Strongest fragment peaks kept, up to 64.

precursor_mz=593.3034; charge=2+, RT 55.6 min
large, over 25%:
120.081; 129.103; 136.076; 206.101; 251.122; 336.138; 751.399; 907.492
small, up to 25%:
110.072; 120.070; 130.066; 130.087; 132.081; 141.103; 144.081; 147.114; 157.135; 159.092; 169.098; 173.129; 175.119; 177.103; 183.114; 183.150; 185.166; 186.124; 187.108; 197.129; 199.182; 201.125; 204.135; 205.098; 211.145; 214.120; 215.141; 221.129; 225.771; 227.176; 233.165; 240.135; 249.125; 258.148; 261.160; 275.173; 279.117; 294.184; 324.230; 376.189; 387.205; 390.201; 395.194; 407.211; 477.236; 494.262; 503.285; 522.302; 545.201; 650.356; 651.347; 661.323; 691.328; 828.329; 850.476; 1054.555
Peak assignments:
- 120.08: immonium F
- 129.10: y1-H2O
- 130.09: y1-NH3
- 147.11: y1
- 173.13: int VT-CO
- 177.10: int FG-CO
- 183.11: int VT-H2O
- 186.12: y2-H2O
- 187.11: y2-NH3
- 201.13: int VT
- 204.14: y2
- 205.10: int FG
- 221.13: int TF-CO
- 233.17: int FL-CO
- 249.13: int TF
- 251.12: a2
- 258.15: y3-NH3
- 261.16: int FL
- 275.17: y3
- 279.12: b2
- 336.14: b3
- 376.19: int FLD
- 390.20: y4
- 477.24: int TFLD
- 503.29: y5
- 650.36: y6
- 751.40: y7
- 850.48: y8
- 907.49: y9
- 1054.56: y10
Peptide candidates:
* MFGVTFLDAGK (firm, 99%)
PTMs: none | Formula: C55H84N12O15S | Calculated mass: 1184.5900 Da | Intensity explained: 66% | Backbone bonds with an ion: 10 of 10 | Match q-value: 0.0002 | Measured neutral mass: 1184.592 Da | Residues whose order the peaks leave open: none

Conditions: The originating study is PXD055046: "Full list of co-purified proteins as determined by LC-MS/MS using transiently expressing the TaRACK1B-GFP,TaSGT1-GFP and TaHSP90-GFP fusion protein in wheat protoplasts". The sample was prepared from Triticum aestivum. Recorded for this sample: material: protoplasts; genotype: transient expression of TaSGT1-GFP; treatment: bait TaSGT1-GFP; time: 16 h after transfection; extract: immunoprecipitation eluate. The protein sample was treated with trypsin for digestion. Fragmentation used: HCD.